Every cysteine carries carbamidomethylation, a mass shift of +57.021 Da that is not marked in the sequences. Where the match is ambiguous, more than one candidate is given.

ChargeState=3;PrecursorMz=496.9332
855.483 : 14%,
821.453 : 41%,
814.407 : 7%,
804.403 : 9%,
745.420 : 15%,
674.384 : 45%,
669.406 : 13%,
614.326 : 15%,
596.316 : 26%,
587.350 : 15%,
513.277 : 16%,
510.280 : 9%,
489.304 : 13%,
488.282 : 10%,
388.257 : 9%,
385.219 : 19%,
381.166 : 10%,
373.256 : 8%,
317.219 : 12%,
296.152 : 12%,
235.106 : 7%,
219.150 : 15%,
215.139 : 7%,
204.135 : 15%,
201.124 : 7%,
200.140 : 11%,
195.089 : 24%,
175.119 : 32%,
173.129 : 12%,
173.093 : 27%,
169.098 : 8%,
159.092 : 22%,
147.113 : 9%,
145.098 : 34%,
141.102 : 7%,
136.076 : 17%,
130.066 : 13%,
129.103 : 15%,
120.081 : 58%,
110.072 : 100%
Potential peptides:
* RLDQTAEWTALGK: 0.99
PTMs: none; Theoretical neutral mass: 1487.7732 Da; Mass error: +3.0 ppm; From protein: Glucose-6-phosphate isomerase (pgi, A0ABY3Z9F7); Protein positions: 7-19; Measured neutral mass: 1487.778 Da; Order taken from the database: R1-D3, A6-E7
Peaks accounted for: 147.113 y1, 204.135 y2, 317.219 y3, 388.257 y4, 489.304 y5, 385.219 b3, 513.277 b4, 614.326 b5, 814.407 b7, 129.103 y1-H2O, 596.316 b5-H2O, 159.092 imm. W

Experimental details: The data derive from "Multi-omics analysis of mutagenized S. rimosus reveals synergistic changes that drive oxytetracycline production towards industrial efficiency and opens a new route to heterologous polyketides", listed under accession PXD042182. The biological material was derived from Streptomyces rimosus subsp. rimosus. Multi-omics comparison of wild-type Streptomyces rimosus with a classical-mutagenesis oxytetracycline hyperproducer, and a derivative in which the oxytetracycline cluster was deleted, grown in mannitol minimal medium. Label-free proteomes were taken during the oxytetracycline production phase (24 h) in biological triplicates. The runs here are MaxQuant peak-list partitions that each contain spectra from all samples. Sample details: material: cells. Cleaved with trypsin. Note that the instrument was Q Exactive HF. Fragments with a clear isotope pattern were recalculated as singly charged ions.